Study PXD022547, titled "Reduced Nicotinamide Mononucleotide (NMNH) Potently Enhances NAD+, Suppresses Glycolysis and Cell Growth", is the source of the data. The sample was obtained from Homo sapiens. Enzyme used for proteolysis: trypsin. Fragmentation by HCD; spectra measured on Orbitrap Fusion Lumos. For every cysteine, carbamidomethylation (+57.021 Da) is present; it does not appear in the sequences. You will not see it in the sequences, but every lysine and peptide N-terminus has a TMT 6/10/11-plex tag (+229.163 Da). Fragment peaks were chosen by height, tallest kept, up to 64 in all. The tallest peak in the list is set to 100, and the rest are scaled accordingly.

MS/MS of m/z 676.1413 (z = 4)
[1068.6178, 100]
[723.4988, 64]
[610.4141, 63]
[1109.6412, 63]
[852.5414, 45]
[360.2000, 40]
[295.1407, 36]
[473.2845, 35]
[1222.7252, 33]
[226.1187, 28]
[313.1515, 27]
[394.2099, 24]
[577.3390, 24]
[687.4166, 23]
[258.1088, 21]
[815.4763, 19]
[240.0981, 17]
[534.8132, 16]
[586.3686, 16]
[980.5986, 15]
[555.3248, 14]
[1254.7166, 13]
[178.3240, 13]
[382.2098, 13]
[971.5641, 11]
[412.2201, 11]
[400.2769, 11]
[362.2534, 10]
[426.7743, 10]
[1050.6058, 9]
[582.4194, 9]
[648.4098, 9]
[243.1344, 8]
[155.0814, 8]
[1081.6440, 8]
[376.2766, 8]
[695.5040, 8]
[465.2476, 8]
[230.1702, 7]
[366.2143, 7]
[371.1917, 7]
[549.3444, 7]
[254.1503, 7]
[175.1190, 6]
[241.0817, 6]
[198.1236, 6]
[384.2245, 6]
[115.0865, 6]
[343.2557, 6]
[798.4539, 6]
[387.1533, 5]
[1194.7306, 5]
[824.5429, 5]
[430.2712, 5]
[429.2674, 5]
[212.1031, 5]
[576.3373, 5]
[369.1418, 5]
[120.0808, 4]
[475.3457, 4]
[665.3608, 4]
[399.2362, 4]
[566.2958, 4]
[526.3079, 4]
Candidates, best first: {"LGPLLEQEIPQSVPGVQTLLGAGR": "confident"}
Modifications: only the fixed ones
Molecular formula: C118[13C]4H206N31[15N]O36
Calculated mass: 2700.5377 Da
Precursor error: -0.6 ppm
Explained intensity: 82%
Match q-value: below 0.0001
Ion assignments: 175.1190 y1, 360.2000 y4, 473.2845 y5, 586.3686 y6, 687.4166 y7, 815.4763 y8, 971.5641 y10, 1068.6178 y11, 534.8132 y11^2, 1254.7166 y13, 343.2557 b1, 400.2769 b2, 610.4141 b4, 723.4988 b5, 852.5414 b6, 980.5986 b7, 1109.6412 b8, 1222.7252 b9, 798.4539 y8-NH3, 399.2362 y8-H2O^2, 1050.6058 y11-H2O, 582.4194 a4, 695.5040 a5, 824.5429 a6, 1081.6440 a8, 1194.7306 a9, 155.0814 internal-GP, 198.1236 internal-PQ-CO, 226.1187 internal-PQ, 240.0981 internal-EQ-H2O, 243.1344 internal-LE, 254.1503 internal-VPG, 258.1088 internal-EQ, 295.1407 internal-PQS-H2O, 313.1515 internal-PQS, 369.1418 internal-EQE-H2O, 371.1917 internal-LEQ, 382.2098 internal-PGVQ, 387.1533 internal-EQE, 412.2201 internal-PQSV, 566.2958 internal-PQSVPG, 230.1702 tag ion